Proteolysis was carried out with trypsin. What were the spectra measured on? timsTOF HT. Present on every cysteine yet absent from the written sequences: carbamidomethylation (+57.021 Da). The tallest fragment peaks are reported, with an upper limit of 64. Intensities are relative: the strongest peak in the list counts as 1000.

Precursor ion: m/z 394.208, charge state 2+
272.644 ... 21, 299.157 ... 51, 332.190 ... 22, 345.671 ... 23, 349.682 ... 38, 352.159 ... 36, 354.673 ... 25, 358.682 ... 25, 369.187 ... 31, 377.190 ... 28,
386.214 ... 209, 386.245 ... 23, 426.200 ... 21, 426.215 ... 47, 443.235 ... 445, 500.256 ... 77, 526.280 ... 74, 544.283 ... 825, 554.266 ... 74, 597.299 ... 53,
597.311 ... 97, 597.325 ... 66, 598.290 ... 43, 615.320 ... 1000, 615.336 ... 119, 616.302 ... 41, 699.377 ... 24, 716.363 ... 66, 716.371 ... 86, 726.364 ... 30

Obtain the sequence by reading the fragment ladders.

Precursor m/z = 394.208, charge = 2+, neutral mass = 786.401 Da.

Reading the y ions from the C-terminus, with water plus a proton (19.018) as the start:
y? 386.214: +367.196 = residues left unassigned
y? 443.235: +57.021 = G
y? 544.283: +101.048 = T
y? 615.320: +71.037 = A
y? 716.371: +101.051 = T
From: last y ion; to: whole peptide (MH+); difference: 71.04 = A

Combined: ATATG<gap 367.196>. These steps give only the mass of each gap.

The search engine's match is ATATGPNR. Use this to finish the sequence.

367.196 = PNR (calculated 367.197)
The whole peptide comes to 786.398 Da, against 786.401 measured.

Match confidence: very strong, 99%
Peak assignments: {"y5++": 272.64, "y6-H2O++": 299.16, "y7-H2O++": 349.68, "y3-NH3": 369.19, "y3": 386.21, "y4": 443.24, "y5": 544.28, "y6-H2O": 597.31, "y6-NH3": 598.29, "y6": 615.32, "y7": 716.37}